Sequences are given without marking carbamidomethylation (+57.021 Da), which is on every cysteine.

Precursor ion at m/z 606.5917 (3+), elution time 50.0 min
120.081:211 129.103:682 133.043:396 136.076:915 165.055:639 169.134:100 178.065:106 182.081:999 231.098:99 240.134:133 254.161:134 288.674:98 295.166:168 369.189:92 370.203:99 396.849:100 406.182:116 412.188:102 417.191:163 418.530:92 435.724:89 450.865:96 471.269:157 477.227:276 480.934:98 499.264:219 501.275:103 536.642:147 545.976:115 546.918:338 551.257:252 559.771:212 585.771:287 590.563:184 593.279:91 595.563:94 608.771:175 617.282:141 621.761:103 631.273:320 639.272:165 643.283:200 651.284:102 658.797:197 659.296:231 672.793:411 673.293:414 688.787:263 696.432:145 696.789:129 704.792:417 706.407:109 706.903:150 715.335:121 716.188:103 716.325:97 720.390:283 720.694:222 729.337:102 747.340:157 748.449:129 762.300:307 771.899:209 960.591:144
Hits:
1) DPRHGKYMACCM(+15.99)LY (moderate)
2) DPRHGKYM(+15.99)ACCMLY (very low)
Measured neutral mass: 1816.753 Da
Peak labels (first sequence):
m/z 133.043: immonium C(cam)
m/z 136.076: immonium Y
m/z 182.081: y1
m/z 295.166: y2
m/z 369.189: b3
m/z 608.771: b10 2+
m/z 688.787: b11 2+
m/z 762.300: b12 2+

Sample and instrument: Sample origin: Trichoplusia ni. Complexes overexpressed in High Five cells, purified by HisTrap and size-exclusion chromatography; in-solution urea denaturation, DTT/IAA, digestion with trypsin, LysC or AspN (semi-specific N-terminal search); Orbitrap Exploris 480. Conditions of this sample: strain: High Five cells; material: purified recombinant human UBR4/KCMF1/CALM1 complex with copurified insect proteins; extract: HisTrap affinity and size-exclusion purification. The protease used was Asp-N. MS instrument: Orbitrap Exploris 480 | fragmentation: HCD.